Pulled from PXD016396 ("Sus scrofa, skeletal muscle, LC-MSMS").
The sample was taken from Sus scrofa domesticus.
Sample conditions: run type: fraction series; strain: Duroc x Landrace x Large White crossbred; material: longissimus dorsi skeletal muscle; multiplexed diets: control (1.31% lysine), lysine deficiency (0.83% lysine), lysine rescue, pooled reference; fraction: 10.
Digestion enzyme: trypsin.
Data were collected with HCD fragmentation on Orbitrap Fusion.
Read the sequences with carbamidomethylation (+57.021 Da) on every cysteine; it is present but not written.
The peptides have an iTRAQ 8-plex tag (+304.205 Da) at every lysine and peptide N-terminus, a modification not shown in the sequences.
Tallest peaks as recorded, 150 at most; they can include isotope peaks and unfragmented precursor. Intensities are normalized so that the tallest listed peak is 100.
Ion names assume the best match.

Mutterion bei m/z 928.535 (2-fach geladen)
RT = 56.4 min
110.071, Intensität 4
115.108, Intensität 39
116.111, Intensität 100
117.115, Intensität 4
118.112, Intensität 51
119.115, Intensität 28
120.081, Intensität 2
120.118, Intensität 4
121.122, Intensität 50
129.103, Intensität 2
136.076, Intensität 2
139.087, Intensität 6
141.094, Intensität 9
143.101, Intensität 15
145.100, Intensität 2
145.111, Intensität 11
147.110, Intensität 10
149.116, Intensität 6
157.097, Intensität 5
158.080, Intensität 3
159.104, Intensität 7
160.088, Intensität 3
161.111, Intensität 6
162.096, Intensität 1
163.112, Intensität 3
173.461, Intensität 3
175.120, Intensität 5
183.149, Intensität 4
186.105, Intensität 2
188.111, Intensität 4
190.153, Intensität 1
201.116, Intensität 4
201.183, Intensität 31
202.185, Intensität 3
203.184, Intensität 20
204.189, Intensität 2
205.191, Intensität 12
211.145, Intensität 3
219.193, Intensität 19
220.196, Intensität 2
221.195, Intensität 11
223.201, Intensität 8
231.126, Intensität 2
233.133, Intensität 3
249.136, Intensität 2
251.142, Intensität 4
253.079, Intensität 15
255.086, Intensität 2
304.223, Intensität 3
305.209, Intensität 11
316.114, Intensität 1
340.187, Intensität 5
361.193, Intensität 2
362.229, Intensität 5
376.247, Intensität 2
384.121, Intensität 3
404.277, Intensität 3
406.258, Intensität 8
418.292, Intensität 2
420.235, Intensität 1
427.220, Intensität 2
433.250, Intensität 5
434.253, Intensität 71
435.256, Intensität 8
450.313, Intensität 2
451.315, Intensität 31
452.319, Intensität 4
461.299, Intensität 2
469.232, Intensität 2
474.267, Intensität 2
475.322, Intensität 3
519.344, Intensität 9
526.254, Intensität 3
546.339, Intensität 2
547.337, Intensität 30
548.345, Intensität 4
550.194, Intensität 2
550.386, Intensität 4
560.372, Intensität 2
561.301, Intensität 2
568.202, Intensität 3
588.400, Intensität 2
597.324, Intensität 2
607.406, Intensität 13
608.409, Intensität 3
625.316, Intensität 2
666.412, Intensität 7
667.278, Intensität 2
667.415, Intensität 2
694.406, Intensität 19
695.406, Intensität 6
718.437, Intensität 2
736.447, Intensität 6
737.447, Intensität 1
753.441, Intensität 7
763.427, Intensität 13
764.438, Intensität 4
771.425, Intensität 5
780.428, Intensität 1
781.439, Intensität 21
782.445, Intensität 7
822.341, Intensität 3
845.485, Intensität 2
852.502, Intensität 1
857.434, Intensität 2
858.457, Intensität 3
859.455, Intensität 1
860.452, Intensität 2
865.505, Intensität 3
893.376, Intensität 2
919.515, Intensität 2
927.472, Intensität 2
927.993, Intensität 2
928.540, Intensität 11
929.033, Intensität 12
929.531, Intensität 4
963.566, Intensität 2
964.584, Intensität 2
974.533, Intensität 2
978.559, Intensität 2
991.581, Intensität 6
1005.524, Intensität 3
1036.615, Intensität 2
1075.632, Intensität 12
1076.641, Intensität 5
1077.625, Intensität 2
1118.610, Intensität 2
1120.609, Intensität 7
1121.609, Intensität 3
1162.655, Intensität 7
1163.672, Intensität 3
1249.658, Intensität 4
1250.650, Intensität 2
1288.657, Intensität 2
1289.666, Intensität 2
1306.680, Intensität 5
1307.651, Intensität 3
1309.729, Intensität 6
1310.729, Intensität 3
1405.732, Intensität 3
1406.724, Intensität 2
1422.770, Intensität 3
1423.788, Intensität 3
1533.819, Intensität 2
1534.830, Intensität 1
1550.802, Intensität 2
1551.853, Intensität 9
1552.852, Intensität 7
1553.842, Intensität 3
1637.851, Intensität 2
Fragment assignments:
tag reporter: 115.108
tag reporter: 116.111
tag reporter: 117.115
tag reporter: 118.112
tag reporter: 119.115
tag reporter: 120.118
tag reporter: 121.122
int(GV-CO): 129.103
int(GV): 157.097
int(PL-CO): 183.149
int(PL): 211.145
int(EEG): 316.114
int(PLE): 340.187
a_1: 406.258
int(SPLE): 427.220
y_5++: 433.250
b_1: 434.253
b_1 13C: 435.256
y_1: 451.315
y_1 13C: 452.319
a_2: 519.344
b_2: 547.337
b_2 13C: 548.345
y_2: 550.386
y_3: 607.406
y_3 13C: 608.409
int(PLEEGV): 625.316
a_3: 666.412
a_3 13C: 667.415
b_3: 694.406
b_3 13C: 695.406
y_4-H2O: 718.437
y_4: 736.447
y_4 13C: 737.447
a_4: 753.441
b_4-H2O: 763.427
b_4: 781.439
b_4 13C: 782.445
y_5: 865.505
parent-H2O++: 919.515
y_6: 978.559
b_6: 991.581
y_7: 1075.632
y_7 13C: 1076.641
b_7: 1120.609
b_7 13C: 1121.609
y_8: 1162.655
b_8: 1249.658
b_9-H2O: 1288.657
b_9-H2O 13C: 1289.666
b_9: 1306.680
y_9: 1309.729
y_9 13C: 1310.729
b_10: 1405.732
b_10 13C: 1406.724
Match: EIFSPLEEGVK 99%
Mods: only the fixed ones
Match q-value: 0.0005
Protein: Guanylate binding protein 1 (GBP1, W5TZE9)
Location: 410-420
Observed mass: 1855.055 Da